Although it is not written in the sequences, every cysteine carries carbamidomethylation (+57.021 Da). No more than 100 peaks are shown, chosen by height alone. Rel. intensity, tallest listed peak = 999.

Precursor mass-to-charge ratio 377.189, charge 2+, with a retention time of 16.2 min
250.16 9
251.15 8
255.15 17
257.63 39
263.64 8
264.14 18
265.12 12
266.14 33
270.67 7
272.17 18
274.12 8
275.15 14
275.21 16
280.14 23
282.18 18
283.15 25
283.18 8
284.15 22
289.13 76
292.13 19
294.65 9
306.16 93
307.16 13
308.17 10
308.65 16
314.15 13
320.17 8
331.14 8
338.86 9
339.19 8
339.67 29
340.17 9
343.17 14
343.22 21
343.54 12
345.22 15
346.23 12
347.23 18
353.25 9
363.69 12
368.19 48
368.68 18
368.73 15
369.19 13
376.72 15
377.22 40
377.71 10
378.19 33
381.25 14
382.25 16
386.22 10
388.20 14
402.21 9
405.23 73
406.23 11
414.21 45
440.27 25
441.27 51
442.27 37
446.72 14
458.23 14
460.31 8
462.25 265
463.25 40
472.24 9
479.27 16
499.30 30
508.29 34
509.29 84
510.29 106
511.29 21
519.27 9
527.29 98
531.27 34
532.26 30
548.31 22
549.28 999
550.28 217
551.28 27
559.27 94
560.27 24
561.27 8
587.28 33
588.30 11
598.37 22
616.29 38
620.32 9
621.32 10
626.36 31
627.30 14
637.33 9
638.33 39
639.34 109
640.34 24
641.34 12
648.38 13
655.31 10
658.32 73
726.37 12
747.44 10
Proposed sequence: GFSGVMR
Posterior probability: 0.95
Alternatives: none close
Chemical formula: C32H52N10O9S
Source protein: Large ribosomal subunit protein uL3 (rplC, Q1D706)
Position in protein: 119-125
Organism: Myxococcus xanthus
Residues the ladder does not order: G1-F2, M6-R7
Ion assignments: {"549.28": "y5+", "462.25": "y4+", "550.28": "y5+ iso1", "306.16": "y2+", "289.13": "y2-NH3+", "405.23": "y3+", "368.19": "precursor-H2O++", "463.25": "y4+ iso1", "531.27": "y5-H2O+", "266.14": "y5-H2O++", "532.26": "y5-NH3+", "339.67": "y6-H2O++", "292.13": "b3+", "368.68": "precursor-H2O++ iso1", "275.15": "y5++", "307.16": "y2+ iso1", "369.19": "precursor-H2O++ iso2", "406.23": "y3+ iso1", "340.17": "y6-H2O++ iso1", "331.14": "b4-H2O+", "274.12": "b3-H2O+"}

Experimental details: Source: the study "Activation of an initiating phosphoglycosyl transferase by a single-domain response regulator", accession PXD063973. Species sampled: Myxococcus xanthus DK 1622. Conditions of this sample: strain: DK1622 background; material: cells. Cleavage enzyme: trypsin. Instrument: Orbitrap Exploris 480 (fragmentation by HCD).